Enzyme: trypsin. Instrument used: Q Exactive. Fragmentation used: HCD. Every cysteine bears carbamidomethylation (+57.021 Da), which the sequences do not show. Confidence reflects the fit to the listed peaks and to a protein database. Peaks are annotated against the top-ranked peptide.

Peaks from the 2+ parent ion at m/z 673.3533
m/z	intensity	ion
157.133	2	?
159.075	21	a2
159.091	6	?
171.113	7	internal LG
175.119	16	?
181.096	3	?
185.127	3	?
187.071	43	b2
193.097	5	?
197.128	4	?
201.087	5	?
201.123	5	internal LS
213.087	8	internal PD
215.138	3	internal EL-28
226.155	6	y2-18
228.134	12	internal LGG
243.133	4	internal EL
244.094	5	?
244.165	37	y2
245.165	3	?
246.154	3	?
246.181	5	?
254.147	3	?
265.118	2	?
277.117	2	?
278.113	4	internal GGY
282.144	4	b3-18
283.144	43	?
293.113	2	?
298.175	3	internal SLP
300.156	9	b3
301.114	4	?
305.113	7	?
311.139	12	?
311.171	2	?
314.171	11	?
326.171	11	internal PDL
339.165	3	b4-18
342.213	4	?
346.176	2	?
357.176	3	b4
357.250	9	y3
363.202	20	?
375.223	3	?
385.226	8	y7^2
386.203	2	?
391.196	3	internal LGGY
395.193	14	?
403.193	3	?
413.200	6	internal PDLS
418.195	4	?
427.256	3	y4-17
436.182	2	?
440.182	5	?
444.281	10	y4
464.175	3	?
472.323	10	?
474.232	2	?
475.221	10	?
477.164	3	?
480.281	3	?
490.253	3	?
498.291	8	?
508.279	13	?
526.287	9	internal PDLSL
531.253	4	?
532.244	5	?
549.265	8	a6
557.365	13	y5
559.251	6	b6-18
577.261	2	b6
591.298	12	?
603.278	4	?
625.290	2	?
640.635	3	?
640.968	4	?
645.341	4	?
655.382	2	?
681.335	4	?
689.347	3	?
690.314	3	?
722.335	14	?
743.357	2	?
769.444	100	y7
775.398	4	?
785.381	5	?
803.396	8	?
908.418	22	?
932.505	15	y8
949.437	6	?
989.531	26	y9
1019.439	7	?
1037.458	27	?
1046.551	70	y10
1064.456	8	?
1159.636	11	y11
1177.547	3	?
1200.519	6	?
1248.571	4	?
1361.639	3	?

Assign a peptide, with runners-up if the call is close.
GELGGYPDLSLPK
Match probability: 99%

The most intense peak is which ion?
The ion at m/z 769.444 is y7, corresponding to the last 7 residues (PDLSLPK), charge 1+.

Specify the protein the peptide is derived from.
Ferritin/DPS domain-containing protein (aq_331, O66666), residues 206 to 218.

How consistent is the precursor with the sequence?
The m/z should be 673.3535 in theory, so the error is -0.4 ppm.